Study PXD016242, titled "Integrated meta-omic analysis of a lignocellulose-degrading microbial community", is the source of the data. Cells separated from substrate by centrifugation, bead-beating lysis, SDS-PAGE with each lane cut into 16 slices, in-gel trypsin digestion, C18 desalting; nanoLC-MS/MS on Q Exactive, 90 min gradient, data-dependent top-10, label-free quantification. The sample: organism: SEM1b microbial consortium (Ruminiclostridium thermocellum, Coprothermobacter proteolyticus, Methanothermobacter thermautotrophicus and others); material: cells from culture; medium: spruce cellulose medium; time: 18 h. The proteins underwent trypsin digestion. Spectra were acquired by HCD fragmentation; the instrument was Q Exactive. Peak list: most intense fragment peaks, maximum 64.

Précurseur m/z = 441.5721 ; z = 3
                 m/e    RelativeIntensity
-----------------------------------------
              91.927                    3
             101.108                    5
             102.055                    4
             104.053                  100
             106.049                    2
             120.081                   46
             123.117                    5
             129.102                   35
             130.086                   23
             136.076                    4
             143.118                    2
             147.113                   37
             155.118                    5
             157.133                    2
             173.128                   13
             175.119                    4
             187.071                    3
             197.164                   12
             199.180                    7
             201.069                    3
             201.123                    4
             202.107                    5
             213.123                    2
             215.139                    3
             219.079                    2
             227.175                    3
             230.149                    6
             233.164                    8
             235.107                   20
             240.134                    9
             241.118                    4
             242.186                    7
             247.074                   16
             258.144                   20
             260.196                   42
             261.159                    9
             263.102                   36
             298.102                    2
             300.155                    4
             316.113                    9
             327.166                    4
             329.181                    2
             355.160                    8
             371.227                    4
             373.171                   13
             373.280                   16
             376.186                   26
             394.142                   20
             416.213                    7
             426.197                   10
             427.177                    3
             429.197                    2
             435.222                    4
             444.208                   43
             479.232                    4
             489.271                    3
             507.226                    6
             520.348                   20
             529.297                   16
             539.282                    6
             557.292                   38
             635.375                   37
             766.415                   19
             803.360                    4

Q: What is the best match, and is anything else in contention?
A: KEDALMDFLLK
P(correct): 0.99

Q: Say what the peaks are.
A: 104.053 is immonium M, 120.081 is immonium F, 444.208 is b4+, 260.196 is y2+, 557.292 is b5+, 147.113 is y1+, 635.375 is y5+, 263.102 is internal DF, 129.102 is y1-H2O+, 376.186 is internal DFL, 130.086 is y1-NH3+, 235.107 is internal DF-CO, 520.348 is y4+, 394.142 is internal MDF, 258.144 is b2+, 766.415 is y6+, 529.297 is a5+, 247.074 is internal MD, 373.280 is y3+, 373.171 is b3+, 426.197 is b4-H2O+, 316.113 is internal EDA, 261.159 is internal FL, 240.134 is b2-H2O+, 355.160 is b3-H2O+, 233.164 is internal FL-CO, 199.180 is internal LL-CO, 416.213 is a4+, 242.186 is y2-H2O+, 539.282 is b5-H2O+, 230.149 is a2+, 507.226 is internal LMDF, 101.108 is a1+, 300.155 is internal DAL, 241.118 is b2-NH3+, 803.360 is b7+, 102.055 is immonium E, 227.175 is internal LL, 489.271 is internal DFLL, 187.071 is internal DA, 427.177 is b4-NH3+, 429.197 is internal EDAL, 219.079 is internal MD-CO, 298.102 is internal EDA-H2O

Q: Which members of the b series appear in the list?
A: b2, b3, b4, b5 and b7.

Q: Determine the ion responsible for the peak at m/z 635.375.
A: That peak, m/z 635.375, is y5+: the last 5 residues (DFLLK), charge 1+.

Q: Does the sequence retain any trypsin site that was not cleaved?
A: 1: after K1.